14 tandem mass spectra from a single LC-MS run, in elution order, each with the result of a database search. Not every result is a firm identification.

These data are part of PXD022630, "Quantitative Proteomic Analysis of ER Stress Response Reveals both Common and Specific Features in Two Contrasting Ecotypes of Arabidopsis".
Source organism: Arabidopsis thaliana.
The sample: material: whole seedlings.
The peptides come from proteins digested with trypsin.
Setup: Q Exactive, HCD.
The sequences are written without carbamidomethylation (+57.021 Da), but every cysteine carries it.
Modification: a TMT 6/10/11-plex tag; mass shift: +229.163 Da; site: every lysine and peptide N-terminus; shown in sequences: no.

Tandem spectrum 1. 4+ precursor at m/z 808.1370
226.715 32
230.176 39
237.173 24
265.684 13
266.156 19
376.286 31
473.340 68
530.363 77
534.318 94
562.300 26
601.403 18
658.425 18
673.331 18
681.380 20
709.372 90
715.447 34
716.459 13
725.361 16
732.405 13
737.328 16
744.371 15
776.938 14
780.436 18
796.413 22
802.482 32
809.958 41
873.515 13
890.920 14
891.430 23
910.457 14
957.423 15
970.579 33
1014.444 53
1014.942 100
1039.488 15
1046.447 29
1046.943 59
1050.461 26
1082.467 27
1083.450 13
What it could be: {"M[Oxidation]YQGAGGEAGGPGASGMDDDAPPASGGAGPK plus a sodium ion in place of a proton (+21.982 Da), site not determined": "highly likely"}
Precursor neutral mass: 3228.519 Da
Annotation:
intact tag	230.176
y2^2+	237.173
y3^2+	265.684
int APP	266.156
y1	376.286
y2	473.340
y3	530.363
y10^2+	534.318
y4	601.403
y5	658.425
y6	715.447
y6 iso1	716.459
b4	725.361
b5-CH4SO	732.405
y14-H2O^2+	744.371
b5	796.413
y7	802.482
y8	873.515
y17^2+	890.920
y17^2+ iso1	891.430
b7	910.457
y9	970.579
b8	1039.488

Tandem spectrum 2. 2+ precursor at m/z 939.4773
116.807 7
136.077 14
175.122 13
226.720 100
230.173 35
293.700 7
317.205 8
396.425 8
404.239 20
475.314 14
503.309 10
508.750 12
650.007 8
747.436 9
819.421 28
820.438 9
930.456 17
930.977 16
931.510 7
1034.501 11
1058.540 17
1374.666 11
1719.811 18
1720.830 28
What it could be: {"SSVSNDQSYLFTGSR picked at isotope +1": "almost certain"}
Modifications: only the fixed ones
Monoisotopic mass: 1875.9166 Da
Precursor neutral mass: 1876.940 Da (M+1 peak)
Annotation:
immonium Y	136.077
y1	175.122
intact tag	230.173
b1	317.205
b2	404.239
a3	475.314
b3	503.309
b6	819.421
b6 iso1	820.438
y8	930.456
b8	1034.501
y9	1058.540
y12	1374.666

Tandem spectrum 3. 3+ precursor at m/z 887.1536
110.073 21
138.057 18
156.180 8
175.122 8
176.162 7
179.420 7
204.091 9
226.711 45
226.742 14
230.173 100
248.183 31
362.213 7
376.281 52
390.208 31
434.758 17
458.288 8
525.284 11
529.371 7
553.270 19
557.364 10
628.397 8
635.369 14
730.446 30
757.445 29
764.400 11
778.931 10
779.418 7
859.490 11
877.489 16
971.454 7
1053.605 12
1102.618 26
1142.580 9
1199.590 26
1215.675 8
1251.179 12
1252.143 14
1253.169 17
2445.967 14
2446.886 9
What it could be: {"CYPSSFIDKPQIESGDK picked at isotope +1": "almost certain"}
Modifications: only the fixed ones
Monoisotopic mass: 2657.3979 Da
Precursor neutral mass: 2658.439 Da (M+1 peak)
Annotation:
intact tag	230.173
a1	362.213
y1	376.281
b1	390.208
a2	525.284
b2	553.270
y4	635.369
y9^2+	730.446
y5	764.400
b9^2+	778.931
y10-NH3^2+	779.418
y6-H2O	859.490
y6	877.489
b6	971.454
y15^2+	1053.605
y8	1102.618
b8	1199.590

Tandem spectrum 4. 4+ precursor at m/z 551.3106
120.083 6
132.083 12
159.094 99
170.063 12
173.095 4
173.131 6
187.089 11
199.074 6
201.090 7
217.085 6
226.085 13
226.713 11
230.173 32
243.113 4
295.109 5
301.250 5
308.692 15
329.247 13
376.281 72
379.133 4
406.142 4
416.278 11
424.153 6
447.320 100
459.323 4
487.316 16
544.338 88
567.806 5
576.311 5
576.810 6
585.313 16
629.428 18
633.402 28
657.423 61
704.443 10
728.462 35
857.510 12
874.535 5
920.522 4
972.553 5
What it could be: {"VSAGLAEN[Ammonia-loss]QSLSEAWAK": "about even", "VSAGLAENQ[Ammonia-loss]SLSEAWAK": "less likely"}
Precursor neutral mass: 2201.213 Da
Annotation under the best match:
immonium W	159.094
int AE-CO	173.095
int SE-H2O	199.074
int AE	201.090
int SE	217.085
int N[Ammonia-loss]Q	226.085
intact tag	230.173
a1	301.250
y3-NH3^2+	308.692
b1	329.247
y1	376.281
b2	416.278
y2	447.320
a3	459.323
b3	487.316
b4	544.338
a5	629.428
y3	633.402
b5	657.423
y4	704.443
b6	728.462
b7	857.510
y6	920.522

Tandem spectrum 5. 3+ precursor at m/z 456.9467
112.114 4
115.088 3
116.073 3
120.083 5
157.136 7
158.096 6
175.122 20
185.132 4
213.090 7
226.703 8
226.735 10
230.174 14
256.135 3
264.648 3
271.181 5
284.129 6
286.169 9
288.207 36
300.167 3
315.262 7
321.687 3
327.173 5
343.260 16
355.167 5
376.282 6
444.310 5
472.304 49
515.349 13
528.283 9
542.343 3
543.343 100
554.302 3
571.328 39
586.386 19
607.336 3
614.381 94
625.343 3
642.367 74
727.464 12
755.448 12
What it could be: {"LEAALAAT[Dehydrated]EIR": "more likely than not", "LEAALAATE[Dehydrated]IR": "less likely"}
Precursor neutral mass: 1367.818 Da
Annotation under the best match:
int AL-CO	157.136
y1-NH3	158.096
y1	175.122
int AL	185.132
int T[Dehydrated]E	213.090
intact tag	230.174
y2-NH3	271.181
int AT[Dehydrated]E	284.129
y5^2+	286.169
y2	288.207
a1	315.262
y6^2+	321.687
b1	343.260
int AAT[Dehydrated]E	355.167
a2	444.310
b2	472.304
a3	515.349
b3	543.343
y5-NH3	554.302
y5	571.328
a4	586.386
b4	614.381
y6-NH3	625.343
y6	642.367
b5	727.464
y7	755.448

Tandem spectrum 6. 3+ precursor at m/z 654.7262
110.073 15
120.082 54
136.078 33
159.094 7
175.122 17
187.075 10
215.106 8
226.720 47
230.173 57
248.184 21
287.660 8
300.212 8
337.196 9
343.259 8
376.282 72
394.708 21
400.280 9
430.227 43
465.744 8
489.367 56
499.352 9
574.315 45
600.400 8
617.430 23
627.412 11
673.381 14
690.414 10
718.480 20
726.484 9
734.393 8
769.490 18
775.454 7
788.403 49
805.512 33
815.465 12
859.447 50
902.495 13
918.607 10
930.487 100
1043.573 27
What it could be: {"SEQVDAALLSTQLK picked at isotope +1": "almost certain"}
Modifications: only the fixed ones
Monoisotopic mass: 1960.1247 Da
Precursor neutral mass: 1961.157 Da (M+1 peak)
Annotation:
int DA	187.075
int VD	215.106
intact tag	230.173
y1	376.282
y2	489.367
b3	574.315
y3-NH3	600.400
y3	617.430
b4	673.381
y4	718.480
b5	788.403
y5	805.512
b6	859.447
a7	902.495
y6	918.607
b7	930.487
b8	1043.573

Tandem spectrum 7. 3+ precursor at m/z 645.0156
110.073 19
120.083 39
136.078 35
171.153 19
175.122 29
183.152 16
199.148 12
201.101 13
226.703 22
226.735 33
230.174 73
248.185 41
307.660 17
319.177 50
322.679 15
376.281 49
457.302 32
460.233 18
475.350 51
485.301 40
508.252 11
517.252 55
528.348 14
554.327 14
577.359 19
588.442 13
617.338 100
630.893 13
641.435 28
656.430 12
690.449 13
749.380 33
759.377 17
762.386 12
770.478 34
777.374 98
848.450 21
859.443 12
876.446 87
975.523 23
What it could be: {"DDGPYVVVVDPLDGSR picked at isotope +1": "almost certain"}
Modifications: only the fixed ones
Monoisotopic mass: 1930.9839 Da
Precursor neutral mass: 1932.025 Da (M+1 peak)
Annotation:
immonium Y	136.078
y1	175.122
intact tag	230.174
y3	319.177
y6^2+	322.679
b2	460.233
b3	517.252
a5	749.380
y7	759.377
b5	777.374
a6	848.450
b6	876.446
b7	975.523

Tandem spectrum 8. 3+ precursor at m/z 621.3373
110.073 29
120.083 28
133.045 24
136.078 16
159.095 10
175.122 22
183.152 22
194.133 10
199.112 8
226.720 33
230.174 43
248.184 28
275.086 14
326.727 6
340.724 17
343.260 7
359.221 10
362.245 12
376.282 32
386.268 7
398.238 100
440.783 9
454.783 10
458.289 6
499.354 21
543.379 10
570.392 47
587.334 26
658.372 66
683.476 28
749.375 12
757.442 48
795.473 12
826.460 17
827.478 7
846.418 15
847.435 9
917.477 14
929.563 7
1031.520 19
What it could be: {"VGIALMDSPEGTTWR": "almost certain"}
Modifications: only the fixed ones
Monoisotopic mass: 1860.9607 Da
Precursor neutral mass: 1860.990 Da
Annotation:
immonium W	159.095
y1	175.122
intact tag	230.174
b2	386.268
b3	499.354
b4	570.392
b5	683.476
y6	749.375
y7	846.418
y7 iso1	847.435
b7	929.563

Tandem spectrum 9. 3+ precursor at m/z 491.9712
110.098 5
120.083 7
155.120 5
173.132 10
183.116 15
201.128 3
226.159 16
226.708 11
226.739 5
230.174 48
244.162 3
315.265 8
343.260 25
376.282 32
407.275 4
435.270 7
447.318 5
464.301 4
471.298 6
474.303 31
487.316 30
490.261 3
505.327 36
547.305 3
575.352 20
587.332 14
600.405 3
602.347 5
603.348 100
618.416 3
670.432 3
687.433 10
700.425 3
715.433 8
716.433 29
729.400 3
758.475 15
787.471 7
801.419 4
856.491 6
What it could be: unidentified
Precursor neutral mass: 1472.892 Da

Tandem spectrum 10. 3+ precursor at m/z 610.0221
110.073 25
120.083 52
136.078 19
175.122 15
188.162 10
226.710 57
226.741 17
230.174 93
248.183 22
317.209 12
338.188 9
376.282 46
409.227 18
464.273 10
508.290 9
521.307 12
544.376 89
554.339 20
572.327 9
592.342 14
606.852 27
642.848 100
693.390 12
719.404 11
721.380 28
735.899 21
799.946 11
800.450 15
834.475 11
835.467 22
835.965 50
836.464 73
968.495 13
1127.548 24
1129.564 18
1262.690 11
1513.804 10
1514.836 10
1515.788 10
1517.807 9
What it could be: {"SFGAELVLTDPAK and a sodium ion in place of a proton (+21.982 Da), position not fixed by the fragments": "highly likely"}
Precursor neutral mass: 1827.044 Da
Annotation:
immonium F	120.083
intact tag	230.174
b1	317.209
y1	376.282
b2	464.273
b3	521.307
y3	544.376
y8^2+	554.339
b4	592.342
a5	693.390
b5	721.380
b6	834.475

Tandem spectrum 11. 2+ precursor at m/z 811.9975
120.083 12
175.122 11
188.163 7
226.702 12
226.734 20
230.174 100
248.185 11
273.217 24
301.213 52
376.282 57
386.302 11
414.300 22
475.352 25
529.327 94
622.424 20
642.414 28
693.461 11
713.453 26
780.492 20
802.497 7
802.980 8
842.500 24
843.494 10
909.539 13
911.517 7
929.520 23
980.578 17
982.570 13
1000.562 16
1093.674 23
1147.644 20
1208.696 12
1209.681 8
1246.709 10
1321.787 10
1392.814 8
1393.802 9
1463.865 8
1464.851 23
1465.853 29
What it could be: {"AIDLAESAFVK picked at isotope +1": "almost certain"}
Modifications: only the fixed ones
Monoisotopic mass: 1620.9493 Da
Precursor neutral mass: 1621.980 Da (M+1 peak)
Annotation:
immonium F	120.083
intact tag	230.174
a1	273.217
b1	301.213
y1	376.282
a2	386.302
b2	414.300
y2	475.352
b3	529.327
y3	622.424
b4	642.414
y4	693.461
b5	713.453
y5	780.492
precursor-H2O^2+	802.497
precursor-NH3^2+	802.980
b6	842.500
b6 iso1	843.494
y6	909.539
b7-H2O	911.517
b7	929.520
y7	980.578
b8	1000.562
y8	1093.674
b9	1147.644
y9	1208.696
y9 iso1	1209.681
b10	1246.709
y10	1321.787

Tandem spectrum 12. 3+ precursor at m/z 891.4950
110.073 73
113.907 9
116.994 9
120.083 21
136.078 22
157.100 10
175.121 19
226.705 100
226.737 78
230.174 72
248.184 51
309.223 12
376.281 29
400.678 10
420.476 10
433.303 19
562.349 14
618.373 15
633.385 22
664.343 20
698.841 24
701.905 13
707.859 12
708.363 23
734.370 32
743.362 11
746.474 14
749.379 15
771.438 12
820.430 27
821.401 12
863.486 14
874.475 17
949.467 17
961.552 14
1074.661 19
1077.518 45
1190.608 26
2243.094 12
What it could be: {"FN[Deamidated]EQAEQIHSAIINTIAEGK": "more likely than not", "FNEQ[Deamidated]AEQIHSAIINTIAEGK": "less likely"}
Precursor neutral mass: 2671.463 Da
Annotation under the best match:
immonium H	110.073
immonium F	120.083
intact tag	230.174
y1	376.281
y2	433.303
y3	562.349
y4	633.385
b9^2+	664.343
b10-H2O^2+	698.841
b10^2+	707.859
b11-H2O^2+	734.370
b11^2+	743.362
y5	746.474
b4	749.379
b5	820.430
b6	949.467
y7	961.552
y8	1074.661
b7	1077.518
b8	1190.608

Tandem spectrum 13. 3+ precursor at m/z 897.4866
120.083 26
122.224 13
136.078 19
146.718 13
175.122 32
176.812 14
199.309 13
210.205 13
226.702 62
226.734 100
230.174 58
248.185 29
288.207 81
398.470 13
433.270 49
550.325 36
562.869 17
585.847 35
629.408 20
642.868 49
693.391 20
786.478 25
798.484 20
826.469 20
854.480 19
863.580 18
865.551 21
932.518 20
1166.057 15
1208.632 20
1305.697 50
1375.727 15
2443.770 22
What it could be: {"KYDFSANTPFETSDILDLR": "almost certain"}
Modifications: only the fixed ones
Monoisotopic mass: 2689.4005 Da
Precursor neutral mass: 2689.438 Da
Annotation:
immonium F	120.083
immonium Y	136.078
y1	175.122
intact tag	230.174
y2	288.207
b3^2+	433.270
b5^2+	550.325
b6^2+	585.847
y5	629.408
b7^2+	642.868
b8^2+	693.391
b3	865.551
y8	932.518
y10	1208.632
y11	1305.697

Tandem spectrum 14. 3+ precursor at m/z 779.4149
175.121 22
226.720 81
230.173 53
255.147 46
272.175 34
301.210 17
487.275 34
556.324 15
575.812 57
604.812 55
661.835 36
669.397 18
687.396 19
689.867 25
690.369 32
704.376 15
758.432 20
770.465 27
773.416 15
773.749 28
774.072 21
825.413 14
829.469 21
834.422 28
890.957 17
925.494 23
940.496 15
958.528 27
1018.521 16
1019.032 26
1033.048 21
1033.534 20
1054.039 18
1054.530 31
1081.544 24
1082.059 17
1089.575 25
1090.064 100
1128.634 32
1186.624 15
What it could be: {"AGELSAAEIDNLMTIVANPR with a sodium ion in place of a proton (+21.982 Da) (unlocalised)": "highly likely"}
Precursor neutral mass: 2335.223 Da
Annotation:
y1	175.121
intact tag	230.173
y2-NH3	255.147
y2	272.175
b1	301.210
b3	487.275
y5	556.324
b5	687.396
y12^2+	689.867
y12^2+ iso1	690.369
b6	758.432
y7	770.465
precursor-H2O^3+	773.416
precursor-NH3^3+	773.749
precursor-NH3^3+ iso1	774.072
b7	829.469
y17^2+	925.494
b8-H2O	940.496
b8	958.528
y19^2+	1018.521
y19^2+ iso1	1019.032
y10	1128.634